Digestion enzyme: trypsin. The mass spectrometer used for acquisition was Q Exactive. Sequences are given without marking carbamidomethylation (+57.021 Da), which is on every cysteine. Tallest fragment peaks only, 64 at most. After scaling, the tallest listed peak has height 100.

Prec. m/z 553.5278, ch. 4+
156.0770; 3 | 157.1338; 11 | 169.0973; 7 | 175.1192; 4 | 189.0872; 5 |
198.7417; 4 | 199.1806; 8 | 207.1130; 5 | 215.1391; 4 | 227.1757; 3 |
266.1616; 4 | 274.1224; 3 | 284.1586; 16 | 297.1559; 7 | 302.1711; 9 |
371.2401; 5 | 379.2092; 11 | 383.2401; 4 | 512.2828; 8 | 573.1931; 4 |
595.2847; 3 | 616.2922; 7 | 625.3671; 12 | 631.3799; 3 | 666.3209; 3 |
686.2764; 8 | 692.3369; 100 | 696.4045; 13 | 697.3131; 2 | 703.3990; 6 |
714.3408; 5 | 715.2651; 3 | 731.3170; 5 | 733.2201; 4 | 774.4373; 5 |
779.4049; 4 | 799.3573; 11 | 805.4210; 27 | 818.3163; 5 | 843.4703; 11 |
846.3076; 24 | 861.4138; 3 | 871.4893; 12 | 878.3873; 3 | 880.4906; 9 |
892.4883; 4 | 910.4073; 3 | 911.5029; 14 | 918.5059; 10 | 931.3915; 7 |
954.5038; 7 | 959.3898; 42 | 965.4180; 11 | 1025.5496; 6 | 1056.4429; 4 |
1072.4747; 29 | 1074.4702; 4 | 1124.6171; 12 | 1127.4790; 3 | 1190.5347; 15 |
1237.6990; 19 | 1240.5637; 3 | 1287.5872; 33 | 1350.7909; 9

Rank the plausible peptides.
1) ICSGCHMILPAQFAIEVHK (99%)

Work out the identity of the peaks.
266.1616: y2-H2O, 274.1224: b2, 297.1559: int(PAQ), 383.2401: y3, 512.2828: y4, 625.3671: y5, 696.4045: y6, 715.2651: b6, 818.3163: a7, 843.4703: y7, 846.3076: b7, 931.3915: a8, 954.5038: y8-NH3, 959.3898: b8, 1025.5496: y9-NH3, 1072.4747: b9, 1240.5637: b11

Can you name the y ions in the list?
y3, y4, y5, y6 and y7.

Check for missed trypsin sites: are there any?
None.

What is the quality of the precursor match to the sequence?
Since the calculated m/z is 553.5272, the error works out to +1.0 ppm.

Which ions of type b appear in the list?
b2, b6, b7, b8, b9 and b11.